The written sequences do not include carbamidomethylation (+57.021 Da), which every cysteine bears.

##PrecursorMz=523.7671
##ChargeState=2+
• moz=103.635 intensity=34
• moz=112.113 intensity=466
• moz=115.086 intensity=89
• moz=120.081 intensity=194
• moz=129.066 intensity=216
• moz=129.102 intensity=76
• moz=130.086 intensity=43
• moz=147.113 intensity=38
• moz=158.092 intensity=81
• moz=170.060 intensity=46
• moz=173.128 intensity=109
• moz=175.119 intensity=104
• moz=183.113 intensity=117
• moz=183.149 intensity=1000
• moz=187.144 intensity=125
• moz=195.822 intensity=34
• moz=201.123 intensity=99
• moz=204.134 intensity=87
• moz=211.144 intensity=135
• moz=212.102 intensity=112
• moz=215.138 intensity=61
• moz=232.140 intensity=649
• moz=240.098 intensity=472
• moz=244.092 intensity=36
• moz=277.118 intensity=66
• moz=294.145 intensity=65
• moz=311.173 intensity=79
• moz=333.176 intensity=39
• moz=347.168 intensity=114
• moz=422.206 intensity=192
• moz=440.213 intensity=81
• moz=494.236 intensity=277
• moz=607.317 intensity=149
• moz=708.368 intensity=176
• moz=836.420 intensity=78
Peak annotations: 175.119 -> y1, 232.140 -> y2, 347.168 -> y3, 494.236 -> y4, 607.317 -> y5, 708.368 -> y6, 240.098 -> b2, 440.213 -> b4, 158.092 -> y1-NH3, 422.206 -> b4-H2O, 212.102 -> a2, 311.173 -> a3, 173.128 -> int(VT-CO), 183.113 -> int(VT-H2O), 187.144 -> int(TL-CO), 201.123 -> int(VT), 215.138 -> int(TL), 120.081 -> imm(F)
Match: [Gln->pyro-Glu]-QQVTLFDGR (99%)
Modifications: cyclisation to pyroglutamate on the N-terminus | Formula: C46H71N13O15 | Calculated mass: 1045.5193 Da | Precursor mass error: +0.4 ppm | Intensity explained: 56% | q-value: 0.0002 | Taxon: Cupriavidus necator | Neutral mass: 1045.520 Da | Stretches of unproven order: Q1-Q2

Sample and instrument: Organism of origin: Cupriavidus necator H16. Sample details: strain: Re2058/pCB113 (derived from H16); material: promoter pull-down eluate from crude protein extract; medium: mineral salts medium with canola oil and urea; treatment: promoter DNA pull-down. Enzymatic digestion was performed using trypsin. The mass spectrometer was Q Exactive HF. These are deconvoluted peaks, so an ion of higher charge, the precursor included, can appear at its 1+ m/z.